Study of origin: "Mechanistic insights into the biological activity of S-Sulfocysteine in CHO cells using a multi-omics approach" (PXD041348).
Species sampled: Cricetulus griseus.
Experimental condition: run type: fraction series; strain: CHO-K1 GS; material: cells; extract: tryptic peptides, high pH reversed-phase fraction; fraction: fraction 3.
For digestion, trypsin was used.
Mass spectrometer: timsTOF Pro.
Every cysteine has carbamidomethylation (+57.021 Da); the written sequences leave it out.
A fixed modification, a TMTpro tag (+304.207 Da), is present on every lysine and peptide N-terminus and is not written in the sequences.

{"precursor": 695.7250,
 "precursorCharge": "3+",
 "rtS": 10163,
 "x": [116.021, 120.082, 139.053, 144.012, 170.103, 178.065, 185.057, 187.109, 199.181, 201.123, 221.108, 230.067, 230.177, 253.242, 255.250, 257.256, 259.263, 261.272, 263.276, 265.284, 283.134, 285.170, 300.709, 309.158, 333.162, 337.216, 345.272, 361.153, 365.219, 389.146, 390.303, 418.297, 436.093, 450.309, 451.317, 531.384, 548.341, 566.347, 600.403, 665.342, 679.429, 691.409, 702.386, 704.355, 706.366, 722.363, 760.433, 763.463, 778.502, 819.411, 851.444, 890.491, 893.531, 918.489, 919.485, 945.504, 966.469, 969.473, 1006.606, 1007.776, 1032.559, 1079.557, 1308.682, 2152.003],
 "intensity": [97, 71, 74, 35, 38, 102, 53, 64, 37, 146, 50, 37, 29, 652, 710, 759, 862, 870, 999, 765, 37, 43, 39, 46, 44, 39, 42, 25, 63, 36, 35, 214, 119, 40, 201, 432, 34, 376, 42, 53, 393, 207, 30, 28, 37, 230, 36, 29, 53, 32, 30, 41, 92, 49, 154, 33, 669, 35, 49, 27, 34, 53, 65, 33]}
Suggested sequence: LICCDILDVLDK (confident)
PTMs: only the fixed ones
Molecular formula: C79[13C]14H159N17[15N]4O27S2
Theoretical neutral mass: 2084.1507 Da
Mass error: +1.2 ppm
Share of listed intensity explained: 28%
Cleavages seen: 11 of 11
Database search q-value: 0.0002
Order taken from the database: none
Identified fragments:
451.317 → y(1)
566.347 → y(2)
679.429 → y(3)
778.502 → y(4)
893.531 → y(5)
1006.606 → y(6)
418.297 → b(1)
531.384 → b(2)
691.409 → b(3)
851.444 → b(4)
966.469 → b(5)
1079.557 → b(6)
548.341 → y(2)-H2O
390.303 → a(1)
389.146 → internal CDI
436.093 → internal CCD